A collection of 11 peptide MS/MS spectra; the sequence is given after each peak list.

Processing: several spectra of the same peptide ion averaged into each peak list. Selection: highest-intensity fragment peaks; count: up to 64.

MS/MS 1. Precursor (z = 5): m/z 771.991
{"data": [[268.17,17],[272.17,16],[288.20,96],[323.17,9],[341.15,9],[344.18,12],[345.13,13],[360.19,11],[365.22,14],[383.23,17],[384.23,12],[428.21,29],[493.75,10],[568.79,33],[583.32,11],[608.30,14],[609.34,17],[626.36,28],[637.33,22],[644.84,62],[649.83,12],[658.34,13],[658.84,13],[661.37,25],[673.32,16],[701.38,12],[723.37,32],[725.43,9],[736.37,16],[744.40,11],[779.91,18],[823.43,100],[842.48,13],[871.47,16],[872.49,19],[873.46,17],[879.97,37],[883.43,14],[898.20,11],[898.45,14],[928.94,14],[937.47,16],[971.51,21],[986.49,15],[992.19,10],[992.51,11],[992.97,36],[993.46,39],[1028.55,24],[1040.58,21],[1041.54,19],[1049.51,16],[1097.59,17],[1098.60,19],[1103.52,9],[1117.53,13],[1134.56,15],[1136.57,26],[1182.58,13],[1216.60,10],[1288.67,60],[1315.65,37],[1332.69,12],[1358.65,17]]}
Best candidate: PGLPQDGAFYGLGVHTMDQIISLFGRPDHVAYDIR
Conf.: 0.99
Matched intensity: 41% | Bond coverage: 17 of 34 | Source protein: Uncharacterized oxidoreductase YhhX (yhhX, P46853) | Order not shown by the fragments: P1-L3, Q5-D6, G7-A8, Y10-G11, G13-D18, G25-D28, H29-V30, A31-D33, I34-R35
Fragment ions:
288.20: y2
637.33: y5
873.46: y7
649.83: y11++
723.37: y12++
779.91: y13++
823.43: y14++
879.97: y15++
268.17: b3
365.22: b4
608.30: b6
736.37: b8
883.43: b9
1103.52: b11
1216.60: b12
928.94: b18++
992.97: b19++
1049.51: b20++
360.19: y6-NH3++
341.15: internal PQD
993.46: b19++ isotope

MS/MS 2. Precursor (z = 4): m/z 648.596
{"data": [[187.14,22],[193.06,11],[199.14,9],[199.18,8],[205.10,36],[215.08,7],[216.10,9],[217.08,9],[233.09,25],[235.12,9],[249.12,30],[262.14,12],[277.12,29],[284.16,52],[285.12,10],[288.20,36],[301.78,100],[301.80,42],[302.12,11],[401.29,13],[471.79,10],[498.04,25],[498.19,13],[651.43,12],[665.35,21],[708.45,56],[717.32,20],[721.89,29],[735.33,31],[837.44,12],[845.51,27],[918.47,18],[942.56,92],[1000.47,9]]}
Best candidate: MTSLTNSISTLLTDGNPHGHLILR
Conf.: 0.90
Matched intensity: 53% | Bond coverage: 10 of 23 | Order not shown by the fragments: M1-T2, S3-S7, I8-L11, T13-N16, H20-L21, L23-R24
Fragment ions:
288.20: y2
401.29: y3
651.43: y5
708.45: y6
845.51: y7
942.56: y8
471.79: y8++
665.35: y12++
721.89: y13++
233.09: b2
735.33: b7
215.08: b2-H2O
302.12: b3-H2O
717.32: b7-H2O
205.10: a2
216.10: internal TN
217.08: internal TD
235.12: internal PH

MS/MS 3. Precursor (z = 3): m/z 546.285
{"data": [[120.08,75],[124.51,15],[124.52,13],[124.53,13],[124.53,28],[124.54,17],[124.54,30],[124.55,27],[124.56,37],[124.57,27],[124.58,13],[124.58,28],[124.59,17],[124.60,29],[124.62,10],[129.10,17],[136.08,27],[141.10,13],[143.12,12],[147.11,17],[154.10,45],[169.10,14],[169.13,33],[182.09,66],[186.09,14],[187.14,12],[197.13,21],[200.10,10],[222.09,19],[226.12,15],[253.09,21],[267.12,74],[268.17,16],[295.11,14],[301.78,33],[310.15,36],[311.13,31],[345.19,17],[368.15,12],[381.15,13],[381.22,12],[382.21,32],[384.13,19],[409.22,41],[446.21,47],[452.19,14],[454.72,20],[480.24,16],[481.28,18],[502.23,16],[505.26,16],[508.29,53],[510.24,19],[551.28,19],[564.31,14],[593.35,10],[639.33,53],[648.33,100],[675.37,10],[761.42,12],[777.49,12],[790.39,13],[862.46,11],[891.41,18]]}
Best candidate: MYPVANVTLPAGFEK
Conf.: 0.99
Matched intensity: 30% | Bond coverage: 7 of 14 | Source protein: Thiamine-binding periplasmic protein (thiB, P31550) | Order not shown by the fragments: M1-Y2, P3-V7, G12-E14
Fragment ions:
147.11: y1
480.24: y4
551.28: y5
648.33: y6
761.42: y7
862.46: y8
295.11: b2
129.10: y1-H2O
267.12: a2
226.12: internal PAG
268.17: internal PVA
382.21: internal PVAN
481.28: internal PVANV
502.23: internal PAGFE
120.08: imm(F)
136.08: imm(Y)

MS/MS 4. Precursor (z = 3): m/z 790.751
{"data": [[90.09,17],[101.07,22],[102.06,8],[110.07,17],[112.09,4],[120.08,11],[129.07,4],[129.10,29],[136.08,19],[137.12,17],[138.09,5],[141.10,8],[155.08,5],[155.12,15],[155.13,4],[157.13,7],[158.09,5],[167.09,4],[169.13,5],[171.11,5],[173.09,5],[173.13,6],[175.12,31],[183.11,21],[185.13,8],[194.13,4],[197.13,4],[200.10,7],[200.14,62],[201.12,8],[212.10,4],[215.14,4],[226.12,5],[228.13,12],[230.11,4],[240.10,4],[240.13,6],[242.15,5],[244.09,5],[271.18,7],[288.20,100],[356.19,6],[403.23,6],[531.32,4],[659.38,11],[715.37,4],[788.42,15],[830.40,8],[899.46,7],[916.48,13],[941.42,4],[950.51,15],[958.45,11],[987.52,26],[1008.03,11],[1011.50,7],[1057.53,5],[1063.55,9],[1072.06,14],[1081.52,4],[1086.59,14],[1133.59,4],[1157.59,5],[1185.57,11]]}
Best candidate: NLQDSLRTQEVVAQEQKDLR
Conf.: 0.99
Matched intensity: 63% | Bond coverage: 12 of 19 | Source protein: Chain length determinant protein (wzzB, P76372) | Order not shown by the fragments: N1-L2, S5-V11
Fragment ions:
175.12: y1
288.20: y2
403.23: y3
531.32: y4
659.38: y5
788.42: y6
916.48: y7
987.52: y8
1086.59: y9
950.51: y16++
1008.03: y17++
1072.06: y18++
228.13: b2
356.19: b3
158.09: y1-NH3
271.18: y2-NH3
899.46: y7-NH3
1063.55: y18-NH3++
200.14: a2
171.11: internal VA
173.13: internal SL-CO
183.11: internal SL-H2O
200.10: internal AQ
201.12: internal SL
212.10: internal TQ-H2O
230.11: internal TQ
242.15: internal LQ
244.09: internal QD
101.07: imm(Q)
102.06: imm(E)
112.09: imm(R-NH3)

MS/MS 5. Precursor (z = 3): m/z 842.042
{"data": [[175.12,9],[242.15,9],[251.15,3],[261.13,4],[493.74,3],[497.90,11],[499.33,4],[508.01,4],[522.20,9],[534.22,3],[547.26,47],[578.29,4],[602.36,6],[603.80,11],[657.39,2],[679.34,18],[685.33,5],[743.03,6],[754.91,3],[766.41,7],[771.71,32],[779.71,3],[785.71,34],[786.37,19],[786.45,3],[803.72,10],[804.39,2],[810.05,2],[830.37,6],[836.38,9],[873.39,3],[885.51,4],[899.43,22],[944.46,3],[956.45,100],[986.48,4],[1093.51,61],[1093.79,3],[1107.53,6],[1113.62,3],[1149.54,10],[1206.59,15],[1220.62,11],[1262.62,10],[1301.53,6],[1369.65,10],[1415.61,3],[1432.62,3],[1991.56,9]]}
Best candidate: MS[+79.9663]RMAEQQLYIHGGYTSATSGR
Conf.: 0.90
Matched intensity: 56% | Bond coverage: 8 of 21 | Source protein: Betaine aldehyde dehydrogenase (betB, P17445) | Order not shown by the fragments: M1-L9, G14-Y15, S17-G21
Fragment ions:
175.12: y1
578.29: y6
679.34: y7
899.43: y9
956.45: y10
1093.51: y11
547.26: y11++
1206.59: y12
603.80: y12++
1369.65: y13
685.33: y13++
836.38: precursor-NH3+++
242.15: internal QL
251.15: internal IH

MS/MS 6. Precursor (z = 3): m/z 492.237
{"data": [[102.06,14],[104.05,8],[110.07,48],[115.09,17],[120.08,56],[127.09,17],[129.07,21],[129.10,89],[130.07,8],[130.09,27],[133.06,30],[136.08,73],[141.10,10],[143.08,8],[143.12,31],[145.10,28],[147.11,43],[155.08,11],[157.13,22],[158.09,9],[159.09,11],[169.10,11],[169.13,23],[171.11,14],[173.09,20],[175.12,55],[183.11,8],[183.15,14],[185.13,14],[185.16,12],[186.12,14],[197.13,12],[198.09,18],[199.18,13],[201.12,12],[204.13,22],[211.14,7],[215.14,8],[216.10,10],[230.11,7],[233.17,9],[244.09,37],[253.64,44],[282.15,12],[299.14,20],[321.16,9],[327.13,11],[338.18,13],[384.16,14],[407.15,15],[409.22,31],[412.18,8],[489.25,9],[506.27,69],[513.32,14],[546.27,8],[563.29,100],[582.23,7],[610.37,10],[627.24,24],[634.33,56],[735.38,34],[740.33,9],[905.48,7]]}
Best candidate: N[+0.9840]QYYGITAGPAYR
Conf.: 0.99
Matched intensity: 60% | Bond coverage: 11 of 12 | Source protein: Outer membrane protein X (ompX, P0A917) | Order not shown by the fragments: N1-Q2
Fragment ions:
175.12: y1
338.18: y2
409.22: y3
506.27: y4
253.64: y4++
563.29: y5
282.15: y5++
634.33: y6
735.38: y7
905.48: y9
244.09: b2
407.15: b3
627.24: b5
740.33: b6
158.09: y1-NH3
321.16: y2-NH3
489.25: y4-NH3
546.27: y5-NH3
216.10: a2
127.09: internal GP-CO
129.07: internal AG
141.10: internal PA-CO
143.12: internal GI-CO
145.10: internal TA-CO
155.08: internal GP
169.10: internal PA
171.11: internal GI
173.09: internal TA
197.13: internal IT-H2O
215.14: internal IT
230.11: internal TAG
299.14: internal YY-CO
327.13: internal YY
384.16: internal YYG
136.08: imm(Y)

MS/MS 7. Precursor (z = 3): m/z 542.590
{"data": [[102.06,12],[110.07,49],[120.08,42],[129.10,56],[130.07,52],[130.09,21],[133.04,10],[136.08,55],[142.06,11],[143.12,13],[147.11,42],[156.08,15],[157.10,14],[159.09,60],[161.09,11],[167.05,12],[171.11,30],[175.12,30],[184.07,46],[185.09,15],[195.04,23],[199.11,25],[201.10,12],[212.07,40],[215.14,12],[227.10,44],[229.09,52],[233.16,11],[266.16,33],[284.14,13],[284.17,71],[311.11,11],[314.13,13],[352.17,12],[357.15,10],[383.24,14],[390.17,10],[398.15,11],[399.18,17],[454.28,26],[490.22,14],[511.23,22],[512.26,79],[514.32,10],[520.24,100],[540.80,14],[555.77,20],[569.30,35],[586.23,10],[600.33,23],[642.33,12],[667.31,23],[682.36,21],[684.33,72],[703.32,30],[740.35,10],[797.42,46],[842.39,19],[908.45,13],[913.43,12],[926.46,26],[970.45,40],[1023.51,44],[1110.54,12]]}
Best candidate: NNWTSPELDDAVHK
Conf.: 0.99
Matched intensity: 57% | Bond coverage: 11 of 13 | Order not shown by the fragments: W3-T4
Fragment ions:
147.11: y1
284.17: y2
383.24: y3
454.28: y4
569.30: y5
684.33: y6
797.42: y7
926.46: y8
1023.51: y9
512.26: y9++
1110.54: y10
555.77: y10++
229.09: b2
129.10: y1-H2O
130.09: y1-NH3
266.16: y2-H2O
908.45: y8-H2O
212.07: b2-NH3
398.15: b3-NH3
586.23: b5-NH3
201.10: a2
143.12: internal AV-CO
157.10: internal SP-CO
171.11: internal AV
185.09: internal SP
199.11: internal PE-CO
227.10: internal PE
314.13: internal SPE
102.06: imm(E)
110.07: imm(H)
159.09: imm(W)

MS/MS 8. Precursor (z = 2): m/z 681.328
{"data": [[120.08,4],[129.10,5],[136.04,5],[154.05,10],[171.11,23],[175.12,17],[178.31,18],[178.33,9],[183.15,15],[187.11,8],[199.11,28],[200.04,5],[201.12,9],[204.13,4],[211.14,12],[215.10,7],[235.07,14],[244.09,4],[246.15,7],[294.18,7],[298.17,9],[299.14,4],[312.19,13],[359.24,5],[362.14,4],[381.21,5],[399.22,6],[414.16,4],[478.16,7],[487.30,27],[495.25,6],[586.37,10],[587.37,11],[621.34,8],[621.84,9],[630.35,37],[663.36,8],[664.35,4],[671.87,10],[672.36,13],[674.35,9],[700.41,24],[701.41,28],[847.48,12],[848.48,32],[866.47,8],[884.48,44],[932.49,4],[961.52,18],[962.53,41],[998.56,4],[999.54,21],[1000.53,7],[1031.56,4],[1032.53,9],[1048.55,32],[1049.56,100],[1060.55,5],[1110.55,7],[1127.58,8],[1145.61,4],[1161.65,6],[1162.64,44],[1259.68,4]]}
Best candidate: M[+15.9949]SQDTISSHLAR
Conf.: 0.99
Matched intensity: 17% | Bond coverage: 6 of 11 | Order not shown by the fragments: M1-S2, T5-H9
Fragment ions:
175.12: y1
246.15: y2
359.24: y3
884.48: y8
999.54: y9
1127.58: y10
235.07: b2
478.16: b4
866.47: y8-H2O
1110.55: y10-NH3
299.14: b3-CH4SO
414.16: b4-CH4SO
1000.53: y9 isotope

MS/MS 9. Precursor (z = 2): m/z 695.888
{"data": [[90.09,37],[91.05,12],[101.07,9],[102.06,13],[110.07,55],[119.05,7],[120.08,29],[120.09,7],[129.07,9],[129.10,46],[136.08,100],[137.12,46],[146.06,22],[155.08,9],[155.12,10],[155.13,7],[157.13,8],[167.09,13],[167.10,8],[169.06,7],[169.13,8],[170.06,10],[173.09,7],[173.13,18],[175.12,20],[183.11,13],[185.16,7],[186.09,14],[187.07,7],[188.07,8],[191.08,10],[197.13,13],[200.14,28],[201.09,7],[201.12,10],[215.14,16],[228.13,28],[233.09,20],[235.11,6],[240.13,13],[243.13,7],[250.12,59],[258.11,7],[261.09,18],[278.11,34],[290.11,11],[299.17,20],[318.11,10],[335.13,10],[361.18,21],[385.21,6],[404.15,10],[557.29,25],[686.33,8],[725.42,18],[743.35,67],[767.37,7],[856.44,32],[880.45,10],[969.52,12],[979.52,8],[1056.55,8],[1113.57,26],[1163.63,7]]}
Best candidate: NIALVLYKDGER
Conf.: 0.99
Matched intensity: 23% | Bond coverage: 7 of 11 | Source protein: Large ribosomal subunit protein uL2 (rplB, P60422) | Order not shown by the fragments: N1-I2, Y7-D9, G10-E11
Fragment ions:
175.12: y1
361.18: y3
767.37: y6
880.45: y7
979.52: y8
1163.63: y10
228.13: b2
299.17: b3
200.14: a2
102.06: imm(E)
136.08: imm(Y)

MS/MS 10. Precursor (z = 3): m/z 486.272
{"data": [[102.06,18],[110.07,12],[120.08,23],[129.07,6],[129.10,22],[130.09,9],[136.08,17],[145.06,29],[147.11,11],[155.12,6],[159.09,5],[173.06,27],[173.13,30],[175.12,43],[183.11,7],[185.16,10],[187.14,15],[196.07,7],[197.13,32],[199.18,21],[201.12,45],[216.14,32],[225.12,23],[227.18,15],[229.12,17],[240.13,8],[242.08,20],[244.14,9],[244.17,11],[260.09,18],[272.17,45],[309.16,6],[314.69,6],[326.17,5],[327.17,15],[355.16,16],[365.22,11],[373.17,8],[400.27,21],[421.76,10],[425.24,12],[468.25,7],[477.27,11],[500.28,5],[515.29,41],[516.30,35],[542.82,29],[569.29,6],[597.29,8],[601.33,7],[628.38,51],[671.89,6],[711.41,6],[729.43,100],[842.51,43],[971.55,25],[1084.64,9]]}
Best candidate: N[+0.9840]GSILEITLDRPK
Conf.: 0.99
Matched intensity: 64% | Bond coverage: 11 of 12 | Source protein: Carnitinyl-CoA dehydratase (caiD, P31551) | Order not shown by the fragments: N1-G2
Fragment ions:
147.11: y1
244.17: y2
400.27: y3
515.29: y4
628.38: y5
314.69: y5++
729.43: y6
365.22: y6++
842.51: y7
421.76: y7++
971.55: y8
1084.64: y9
542.82: y9++
173.06: b2
260.09: b3
373.17: b4
129.10: y1-H2O
130.09: y1-NH3
711.41: y6-H2O
477.27: y8-H2O++
242.08: b3-H2O
355.16: b4-H2O
468.25: b5-H2O
597.29: b6-H2O
145.06: a2
173.13: internal SI-CO
183.11: internal SI-H2O
199.18: internal IL-CO
201.12: internal SI
227.18: internal IL
229.12: internal LD
102.06: imm(E)

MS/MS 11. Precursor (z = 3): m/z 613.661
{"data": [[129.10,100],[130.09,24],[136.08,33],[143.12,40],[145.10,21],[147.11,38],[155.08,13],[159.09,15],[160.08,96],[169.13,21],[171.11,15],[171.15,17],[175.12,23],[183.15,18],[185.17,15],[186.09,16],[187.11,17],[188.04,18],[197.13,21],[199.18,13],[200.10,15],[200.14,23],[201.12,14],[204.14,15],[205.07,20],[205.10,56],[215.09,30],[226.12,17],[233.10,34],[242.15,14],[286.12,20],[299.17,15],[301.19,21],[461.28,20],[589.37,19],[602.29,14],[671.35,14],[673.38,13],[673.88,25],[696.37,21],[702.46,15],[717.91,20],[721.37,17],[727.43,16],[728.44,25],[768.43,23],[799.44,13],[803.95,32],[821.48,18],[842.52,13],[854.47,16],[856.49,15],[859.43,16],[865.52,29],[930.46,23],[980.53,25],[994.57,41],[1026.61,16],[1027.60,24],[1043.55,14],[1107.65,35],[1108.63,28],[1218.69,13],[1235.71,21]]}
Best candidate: MTATAQQLEYLKNSIK
Conf.: 0.99
Matched intensity: 44% | Bond coverage: 12 of 15 | Source protein: Adenine phosphoribosyltransferase (apt, P69503) | Order not shown by the fragments: A5-Q6, N13-I15
Fragment ions:
147.11: y1
461.28: y4
589.37: y5
702.46: y6
865.52: y7
994.57: y8
1107.65: y9
1235.71: y10
717.91: y12++
768.43: y13++
803.95: y14++
854.47: y15++
233.10: b2
129.10: y1-H2O
130.09: y1-NH3
1218.69: y10-NH3
673.38: y11-H2O++
673.88: y11-NH3++
215.09: b2-H2O
286.12: b3-H2O
205.10: a2
136.08: imm(Y)

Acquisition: Material from Escherichia coli was analysed. Frag. method: HCD.